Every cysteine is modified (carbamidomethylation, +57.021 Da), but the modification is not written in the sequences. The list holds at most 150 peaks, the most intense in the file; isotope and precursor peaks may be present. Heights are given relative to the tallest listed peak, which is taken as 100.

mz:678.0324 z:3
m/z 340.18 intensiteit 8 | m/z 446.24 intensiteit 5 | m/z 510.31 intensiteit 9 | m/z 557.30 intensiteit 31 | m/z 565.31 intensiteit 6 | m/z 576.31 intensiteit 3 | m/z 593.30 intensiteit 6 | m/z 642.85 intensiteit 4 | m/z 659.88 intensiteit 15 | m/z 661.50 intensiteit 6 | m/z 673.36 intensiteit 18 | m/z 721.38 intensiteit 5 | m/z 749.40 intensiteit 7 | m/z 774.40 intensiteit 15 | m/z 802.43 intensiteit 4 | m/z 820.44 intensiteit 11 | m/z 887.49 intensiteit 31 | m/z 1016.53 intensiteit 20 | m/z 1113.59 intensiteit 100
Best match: FLGGAFVGAVPELTYSYLK, probability 0.99
Modified residues: none
Intensity explained: 84%
Cleavages seen: 9 of 18
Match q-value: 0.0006
Precursor neutral mass: 2031.075 Da
Matched peaks: 1113.59 y(9)+, 887.49 y(7)+, 557.30 y(9)++, 1016.53 y(8)+, 673.36 y(5)+, 774.40 y(6)+, 820.44 b(9)+, 749.40 b(8)+, 593.30 b(6)+, 565.31 a(6)+, 446.24 b(5)+, 802.43 b(9)-H2O+

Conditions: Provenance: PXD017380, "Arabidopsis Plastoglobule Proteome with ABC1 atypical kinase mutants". The origin of the sample is Arabidopsis thaliana. Proteolytic enzyme: trypsin. Run on Q Exactive.